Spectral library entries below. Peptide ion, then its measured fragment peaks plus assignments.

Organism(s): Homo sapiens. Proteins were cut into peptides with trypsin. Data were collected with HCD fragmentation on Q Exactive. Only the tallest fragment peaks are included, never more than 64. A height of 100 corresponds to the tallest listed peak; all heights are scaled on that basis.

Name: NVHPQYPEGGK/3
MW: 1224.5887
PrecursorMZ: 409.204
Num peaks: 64
127.087 3
129.103 30 y1-H2O
130.087 9 y1-NH3
136.076 80 immonium Y
141.103 3
147.113 14 y1
150.059 8
158.093 4
166.062 3
167.082 7
175.120 15
185.093 5
186.125 11 a2
198.113 100
199.108 6 int PE-CO
201.124 7
204.135 7 y2
219.125 5
220.109 5
226.119 11 int PQ
227.103 10 int PE
233.097 5
235.122 7 y5-H2O²⁺
237.136 7 int VH
244.130 20 y5²⁺
253.093 4
261.157 37 y3
262.154 8
284.126 6 int PEG
292.142 7
317.126 16
333.167 9 b3-H2O
334.153 4 b3-NH3
341.148 6 int PEGG
345.167 6
351.178 19 b3
359.157 7
361.191 3
363.179 4 int HPQ
365.219 4
372.190 18 y4-H2O
375.237 7
389.187 6
390.200 19 y4
431.204 4 b4-NH3
438.220 6 y8²⁺
444.236 3
449.174 4
451.232 7
469.242 7 y5-H2O
472.232 8
487.253 65 y5
500.227 8
512.242 4
517.254 8
542.237 9
548.296 4 a5
559.265 5 b5-NH3
561.276 3
576.291 16 b5
595.321 6
635.295 4
650.312 7 y6
875.431 8 y8
Confidence: 99%